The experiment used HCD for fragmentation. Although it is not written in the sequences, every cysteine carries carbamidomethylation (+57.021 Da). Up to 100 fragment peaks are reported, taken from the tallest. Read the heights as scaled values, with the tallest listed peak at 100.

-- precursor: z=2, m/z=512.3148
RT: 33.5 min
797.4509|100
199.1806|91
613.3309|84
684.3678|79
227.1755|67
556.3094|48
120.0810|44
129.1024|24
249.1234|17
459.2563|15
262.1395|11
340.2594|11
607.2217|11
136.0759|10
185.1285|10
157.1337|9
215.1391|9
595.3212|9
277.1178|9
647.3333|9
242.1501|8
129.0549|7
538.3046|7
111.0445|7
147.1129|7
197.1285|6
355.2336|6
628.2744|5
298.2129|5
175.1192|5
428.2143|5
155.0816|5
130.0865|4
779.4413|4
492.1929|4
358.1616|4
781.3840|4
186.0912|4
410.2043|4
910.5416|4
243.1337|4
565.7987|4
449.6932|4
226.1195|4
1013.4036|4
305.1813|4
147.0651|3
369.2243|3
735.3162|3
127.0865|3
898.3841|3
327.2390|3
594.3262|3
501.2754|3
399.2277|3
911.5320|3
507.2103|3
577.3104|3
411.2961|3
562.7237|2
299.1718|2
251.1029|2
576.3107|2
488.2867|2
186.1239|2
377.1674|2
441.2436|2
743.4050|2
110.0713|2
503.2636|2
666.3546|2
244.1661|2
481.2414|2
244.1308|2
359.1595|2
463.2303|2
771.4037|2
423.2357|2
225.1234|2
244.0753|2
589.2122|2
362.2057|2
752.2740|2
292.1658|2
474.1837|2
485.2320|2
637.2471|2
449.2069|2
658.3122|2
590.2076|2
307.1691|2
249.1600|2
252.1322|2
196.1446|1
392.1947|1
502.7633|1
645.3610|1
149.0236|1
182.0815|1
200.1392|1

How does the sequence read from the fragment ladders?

Precursor (2+) at m/z 512.3148: neutral mass 1022.615 Da.

Starting from water plus a proton (19.018), the y series reads from the C-terminus:
y1 147.1129: +128.0951 = K
y3 305.1813: +158.0684 = a gap, perhaps A + S, or G + T
y4 362.2057: +57.0244 = G
y5 459.2563: +97.0506 = P
y6 556.3094: +97.0531 = P
y7 613.3309: +57.0215 = G
y8 684.3678: +71.0369 = A
y9 797.4509: +113.0831 = L/I
y10 910.5416: +113.0907 = L/I
Remaining mass between the last y ion and MH+: 113.08 = L/I

The b series goes from the N-terminus, and its starting value is a proton (1.007):
b2 227.1755: +226.1682 = a gap consistent with L/I + L/I
b3 340.2594: +113.0839 = L/I
b4 411.2961: +71.0367 = A

From these steps alone: LLLAGPPG<gap 158.0684>K. Mass does not tell L from I, so L stands for either.

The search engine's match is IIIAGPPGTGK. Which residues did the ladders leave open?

TG accounts for the 158.0684 gap (calc. 158.069).
Its calculated mass is 1022.612 Da, and the precursor gives 1022.615.

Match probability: 99%
Peak annotations: int GP-CO = 127.0865 | y1-H2O = 129.1024 | y1-NH3 = 130.0865 | y1 = 147.1129 | int GP = 155.0816 | int IA-CO = 157.1337 | int IA = 185.1285 | y2-H2O = 186.1239 | a2 = 199.1806 | int AGP = 226.1195 | b2 = 227.1755 | int IAG = 242.1501 | int GPP = 252.1322 | int IIA = 298.2129 | y3 = 305.1813 | y7(2+) = 307.1691 | b3 = 340.2594 | int IIAG = 355.2336 | y4 = 362.2057 | y9(2+) = 399.2277 | int PPGTG = 410.2043 | b4 = 411.2961 | y5-H2O = 441.2436 | y5 = 459.2563 | y6 = 556.3094 | y7-H2O = 595.3212 | y7 = 613.3309 | y8-H2O = 666.3546 | y8 = 684.3678 | y9-H2O = 779.4413 | y9 = 797.4509 | y10 = 910.5416